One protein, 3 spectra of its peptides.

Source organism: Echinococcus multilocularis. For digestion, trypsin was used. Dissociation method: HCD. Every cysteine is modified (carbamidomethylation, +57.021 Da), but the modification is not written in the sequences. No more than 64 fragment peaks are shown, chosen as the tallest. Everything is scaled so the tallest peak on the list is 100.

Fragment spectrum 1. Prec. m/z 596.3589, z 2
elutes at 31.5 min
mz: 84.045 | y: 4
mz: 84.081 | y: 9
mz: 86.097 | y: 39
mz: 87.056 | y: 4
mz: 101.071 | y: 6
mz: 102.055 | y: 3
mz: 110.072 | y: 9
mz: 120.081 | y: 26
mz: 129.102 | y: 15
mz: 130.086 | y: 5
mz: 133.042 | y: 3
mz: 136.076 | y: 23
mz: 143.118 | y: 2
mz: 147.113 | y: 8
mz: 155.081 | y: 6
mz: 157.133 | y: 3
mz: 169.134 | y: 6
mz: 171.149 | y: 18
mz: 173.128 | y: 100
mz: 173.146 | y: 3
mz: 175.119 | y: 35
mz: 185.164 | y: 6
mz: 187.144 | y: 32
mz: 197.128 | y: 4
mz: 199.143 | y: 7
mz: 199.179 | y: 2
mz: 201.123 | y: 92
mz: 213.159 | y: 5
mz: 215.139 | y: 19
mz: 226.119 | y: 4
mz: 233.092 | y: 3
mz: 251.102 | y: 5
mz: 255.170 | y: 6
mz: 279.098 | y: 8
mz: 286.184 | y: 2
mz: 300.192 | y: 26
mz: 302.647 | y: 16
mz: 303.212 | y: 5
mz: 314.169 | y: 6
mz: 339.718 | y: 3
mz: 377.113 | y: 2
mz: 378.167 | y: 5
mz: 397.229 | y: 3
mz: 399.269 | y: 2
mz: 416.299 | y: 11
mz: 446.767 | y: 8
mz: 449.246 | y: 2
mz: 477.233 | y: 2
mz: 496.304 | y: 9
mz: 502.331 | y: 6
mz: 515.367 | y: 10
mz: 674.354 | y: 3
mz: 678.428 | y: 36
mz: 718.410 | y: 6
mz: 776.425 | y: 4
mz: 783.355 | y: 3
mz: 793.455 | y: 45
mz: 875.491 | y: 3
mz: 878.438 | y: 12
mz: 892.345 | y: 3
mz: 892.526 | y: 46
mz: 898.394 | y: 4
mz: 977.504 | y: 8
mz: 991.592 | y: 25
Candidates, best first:
1. SLVVDYVLKR (confident)
Assignments: Imm-K-NH3 (84.081) | Imm-L/I (86.097) | Imm-Y (136.076) | int(VV-CO) (171.149) | a(2) (173.128) | y(1) (175.119) | int(LV-CO) (185.164) | int(VV) (199.143) | b(2) (201.123) | int(LV) (213.159) | int(DY-CO) (251.102) | int(DY) (279.098) | y(2)-NH3 (286.184) | b(3) (300.192) | y(2) (303.212) | int(VVD) (314.169) | y(5)^2+ (339.718) | int(VDY) (378.167) | y(6)^2+ (397.229) | y(3)-NH3 (399.269) | y(3) (416.299) | y(7)^2+ (446.767) | int(VVDY) (477.233) | y(8)^2+ (496.304) | y(4) (515.367) | y(5) (678.428) | b(7) (776.425) | y(6) (793.455) | y(7)-NH3 (875.491) | y(7) (892.526) | y(8) (991.592)

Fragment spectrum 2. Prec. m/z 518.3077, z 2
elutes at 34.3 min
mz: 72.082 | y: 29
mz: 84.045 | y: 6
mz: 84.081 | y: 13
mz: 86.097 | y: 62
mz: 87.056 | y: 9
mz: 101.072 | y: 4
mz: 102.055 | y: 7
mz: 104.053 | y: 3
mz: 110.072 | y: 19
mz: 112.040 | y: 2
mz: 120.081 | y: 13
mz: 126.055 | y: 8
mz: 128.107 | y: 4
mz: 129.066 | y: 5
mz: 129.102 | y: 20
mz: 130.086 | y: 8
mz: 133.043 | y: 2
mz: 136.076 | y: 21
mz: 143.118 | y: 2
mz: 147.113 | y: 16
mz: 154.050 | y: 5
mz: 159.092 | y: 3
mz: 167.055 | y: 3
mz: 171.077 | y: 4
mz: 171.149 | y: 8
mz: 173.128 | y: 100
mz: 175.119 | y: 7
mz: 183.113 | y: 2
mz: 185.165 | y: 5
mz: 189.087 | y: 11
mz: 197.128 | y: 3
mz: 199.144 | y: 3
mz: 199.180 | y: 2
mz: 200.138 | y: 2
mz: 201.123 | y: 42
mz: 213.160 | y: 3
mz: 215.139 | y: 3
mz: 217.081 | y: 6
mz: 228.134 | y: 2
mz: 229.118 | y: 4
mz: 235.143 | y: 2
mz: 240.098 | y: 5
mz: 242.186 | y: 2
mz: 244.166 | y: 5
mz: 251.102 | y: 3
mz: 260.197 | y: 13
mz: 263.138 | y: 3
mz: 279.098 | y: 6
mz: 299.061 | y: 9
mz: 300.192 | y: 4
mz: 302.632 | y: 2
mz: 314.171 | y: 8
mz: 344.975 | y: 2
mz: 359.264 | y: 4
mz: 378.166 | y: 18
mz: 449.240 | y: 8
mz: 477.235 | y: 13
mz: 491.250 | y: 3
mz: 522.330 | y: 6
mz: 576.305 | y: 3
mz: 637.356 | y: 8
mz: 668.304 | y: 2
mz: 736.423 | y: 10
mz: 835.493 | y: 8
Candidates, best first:
1. SLVVDYVLK (confident)
Assignments: Imm-V (72.082) | Imm-K-NH3 (84.081) | Imm-L/I (86.097) | y(1)-H2O (129.102) | y(1)-NH3 (130.086) | Imm-Y (136.076) | y(1) (147.113) | int(VV-CO) (171.149) | a(2) (173.128) | b(2)-H2O (183.113) | int(LV-CO) (185.165) | int(VV) (199.144) | b(2) (201.123) | int(LV) (213.160) | int(YV-CO) (235.143) | y(2)-H2O (242.186) | int(DY-CO) (251.102) | y(2) (260.197) | int(YV) (263.138) | int(DY) (279.098) | b(3) (300.192) | int(VVD) (314.171) | y(3) (359.264) | int(VDY) (378.166) | int(VVDY) (477.235) | int(DYVL) (491.250) | y(4) (522.330) | y(5) (637.356) | y(6) (736.423) | y(7) (835.493)

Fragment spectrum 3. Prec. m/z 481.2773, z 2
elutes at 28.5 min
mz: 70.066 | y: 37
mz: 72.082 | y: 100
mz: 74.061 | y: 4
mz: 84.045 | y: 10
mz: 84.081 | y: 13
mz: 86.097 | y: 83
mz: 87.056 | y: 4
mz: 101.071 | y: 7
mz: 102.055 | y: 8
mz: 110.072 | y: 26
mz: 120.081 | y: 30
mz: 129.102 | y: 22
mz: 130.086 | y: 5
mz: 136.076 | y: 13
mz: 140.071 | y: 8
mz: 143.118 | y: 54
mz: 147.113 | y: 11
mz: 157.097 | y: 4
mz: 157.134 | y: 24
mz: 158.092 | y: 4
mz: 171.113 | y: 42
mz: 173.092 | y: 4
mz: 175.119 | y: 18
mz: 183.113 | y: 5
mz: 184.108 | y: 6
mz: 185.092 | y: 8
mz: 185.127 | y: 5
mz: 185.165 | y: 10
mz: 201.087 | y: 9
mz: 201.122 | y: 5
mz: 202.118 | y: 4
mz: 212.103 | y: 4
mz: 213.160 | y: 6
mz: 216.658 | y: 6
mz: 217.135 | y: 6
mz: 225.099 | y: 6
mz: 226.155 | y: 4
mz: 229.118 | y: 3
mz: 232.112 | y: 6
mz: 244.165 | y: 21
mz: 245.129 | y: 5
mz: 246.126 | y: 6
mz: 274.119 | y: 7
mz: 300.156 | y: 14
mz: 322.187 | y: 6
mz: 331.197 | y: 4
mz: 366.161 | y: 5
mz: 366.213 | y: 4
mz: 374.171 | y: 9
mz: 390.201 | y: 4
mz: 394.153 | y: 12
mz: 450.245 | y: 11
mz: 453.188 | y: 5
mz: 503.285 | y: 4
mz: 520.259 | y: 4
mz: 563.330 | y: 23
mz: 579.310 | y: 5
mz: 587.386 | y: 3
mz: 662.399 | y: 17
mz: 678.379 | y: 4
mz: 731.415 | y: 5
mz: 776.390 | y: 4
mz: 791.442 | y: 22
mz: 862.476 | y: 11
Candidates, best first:
1. VAEVLQFR (confident)
Assignments: Imm-V (72.082) | Imm-E-H2O (84.045) | Imm-L/I (86.097) | Imm-Q (101.071) | Imm-E (102.055) | Imm-F (120.081) | a(2) (143.118) | y(1)-NH3 (158.092) | b(2) (171.113) | int(AE-CO) (173.092) | y(1) (175.119) | int(VL-CO) (185.165) | int(AE) (201.087) | int(EV-CO) (201.122) | int(VL) (213.160) | int(EV) (229.118) | b(3) (300.156) | y(2) (322.187) | y(3) (450.245) | y(4) (563.330) | y(5) (662.399) | y(6) (791.442) | y(7) (862.476)

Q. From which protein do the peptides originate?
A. Anoctamin (EmuJ_000175600, A0A087W085).

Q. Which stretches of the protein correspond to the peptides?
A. VAEVLQFR (168-175), SLVVDYVLK (240-248), SLVVDYVLKR (240-249).

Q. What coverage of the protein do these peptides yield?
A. Together they cover 18 out of 1030 residues (2%).